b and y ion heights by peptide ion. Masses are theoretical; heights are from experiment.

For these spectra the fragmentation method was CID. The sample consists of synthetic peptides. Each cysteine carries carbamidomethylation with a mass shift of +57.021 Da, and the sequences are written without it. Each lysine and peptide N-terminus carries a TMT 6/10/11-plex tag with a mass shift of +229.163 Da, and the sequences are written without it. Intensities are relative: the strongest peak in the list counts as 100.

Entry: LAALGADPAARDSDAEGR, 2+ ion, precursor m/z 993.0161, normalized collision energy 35
343.254  2 (b1)
414.291  4 (b2)
432.220  13 (y4)
485.328  4 (b3)
572.771  4 (y11++)
598.413  6 (b4)
634.279  13 (y6)
655.434  3 (b5)
726.471  4 (b6)
749.306  3 (y7)
750.856  1 (y15++)
777.410  2 (b14++)
821.893  1 (y17++)
841.498  100 (b7)
877.450  2 (b16++)
905.407  1 (y8)
905.960  3 (b17++)
938.551  3 (b8)
976.444  3 (y9)
1144.534  69 (y11)
1236.726  2 (b11)
1351.753  15 (b12)
1553.812  18 (b14)
1753.892  7 (b16)
1810.913  2 (b17)

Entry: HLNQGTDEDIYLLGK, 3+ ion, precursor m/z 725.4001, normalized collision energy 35
376.276  8 (y1)
433.297  68 (y2)
546.381  22 (y3)
620.294  8 (b9++)
659.465  7 (y4)
676.836  19 (b10++)
758.367  37 (b11++)
814.910  94 (b12++)
822.529  6 (y5)
871.452  100 (b13++)
899.962  23 (b14++)
935.613  1 (y6)

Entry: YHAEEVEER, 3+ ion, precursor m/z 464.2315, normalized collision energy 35
175.119  11 (y1)
265.650  51 (b2++)
266.640  3 (y4++)
301.168  32 (b3++)
304.162  51 (y2)
365.690  68 (b4++)
393.234  15 (b1)
395.682  2 (y6++)
430.211  100 (b5++)
433.204  30 (y3)
479.745  25 (b6++)
499.731  1 (y8++)
530.292  73 (b2)
532.273  36 (y4)
544.267  34 (b7++)
601.330  14 (b3)
608.788  11 (b8++)
661.315  58 (y5)
730.372  5 (b4)
790.358  29 (y6)
859.415  3 (b5)
861.395  9 (y7)
958.483  1 (b6)

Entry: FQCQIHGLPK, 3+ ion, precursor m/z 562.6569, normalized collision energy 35
376.276  6 (y1)
377.239  3 (b1)
390.750  16 (y5++)
447.292  2 (y6++)
473.328  100 (y2)
505.297  6 (b2)
522.268  46 (b6++)
550.779  57 (b7++)
586.413  8 (y3)
607.321  53 (b8++)
643.434  40 (y4)
655.366  1 (y9++)
665.328  3 (b3)
780.493  12 (y5)
793.386  16 (b4)
906.471  32 (b5)

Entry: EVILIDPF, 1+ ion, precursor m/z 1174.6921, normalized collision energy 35
359.213  3 (b1)
458.281  8 (b2)
571.365  17 (b3)
684.449  31 (b4)
797.533  34 (b5)
912.560  100 (b6)
1009.613  1 (b7)

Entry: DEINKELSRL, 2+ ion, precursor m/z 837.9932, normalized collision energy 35
345.197  21 (b1)
375.235  7 (y3)
474.240  19 (b2)
487.813  1 (y6++)
488.319  18 (y4)
529.816  3 (b5++)
544.835  8 (y7++)
587.324  7 (b3)
594.337  11 (b6++)
601.377  20 (y8++)
617.362  5 (y5)
650.879  13 (b7++)
665.898  100 (y9++)
694.395  9 (b8++)
701.367  10 (b4)
772.446  90 (b9++)
974.620  7 (y6)
1058.625  6 (b5)
1088.662  12 (y7)
1187.667  20 (b6)
1201.747  12 (y8)
1300.751  4 (b7)
1330.789  13 (y9)
1387.783  4 (b8)